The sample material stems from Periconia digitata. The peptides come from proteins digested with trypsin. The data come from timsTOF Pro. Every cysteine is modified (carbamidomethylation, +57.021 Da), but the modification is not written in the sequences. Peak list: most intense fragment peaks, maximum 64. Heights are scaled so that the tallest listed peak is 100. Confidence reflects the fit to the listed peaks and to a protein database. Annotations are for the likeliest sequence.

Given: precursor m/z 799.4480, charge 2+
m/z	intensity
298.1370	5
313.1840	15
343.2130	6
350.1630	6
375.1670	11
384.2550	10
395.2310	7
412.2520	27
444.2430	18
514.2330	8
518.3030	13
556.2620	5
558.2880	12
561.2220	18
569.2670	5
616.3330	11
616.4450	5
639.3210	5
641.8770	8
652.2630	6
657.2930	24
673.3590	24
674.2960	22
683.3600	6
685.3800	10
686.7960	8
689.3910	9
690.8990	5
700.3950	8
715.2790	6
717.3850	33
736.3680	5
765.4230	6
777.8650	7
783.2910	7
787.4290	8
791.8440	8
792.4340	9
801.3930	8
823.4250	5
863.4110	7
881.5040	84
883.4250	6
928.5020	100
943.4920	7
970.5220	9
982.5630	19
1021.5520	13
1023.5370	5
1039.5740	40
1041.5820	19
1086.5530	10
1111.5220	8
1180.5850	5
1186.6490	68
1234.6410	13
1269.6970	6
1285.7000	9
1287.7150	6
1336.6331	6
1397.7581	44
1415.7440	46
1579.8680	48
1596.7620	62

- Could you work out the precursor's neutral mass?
  From (m/z − 1.00728) × 2 we get 1596.881 Da.

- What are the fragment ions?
  - 298.14: int(PEA)
- 313.18: b3+
- 384.26: a4+
- 395.23: b4-NH3+
- 412.25: b4+
- 444.24: y4+
- 616.33: b6+
- 685.38: y7+
- 689.39: a7+
- 690.90: y14-H2O++
- 717.39: b7+
- 881.50: y9+
- 970.52: b10+
- 982.56: y10+
- 1021.55: y11-H2O+
- 1023.54: b11-H2O+
- 1039.57: y11+
- 1041.58: b11+
- 1186.65: y12+
- 1285.70: y13+

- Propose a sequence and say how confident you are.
  AQLVFGTPVGALPEAK (confidence 99%)

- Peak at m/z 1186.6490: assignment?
  The annotation at m/z 1186.6490 is y12+, which stands for the last 12 residues (FGTPVGALPEAK), charge 1+.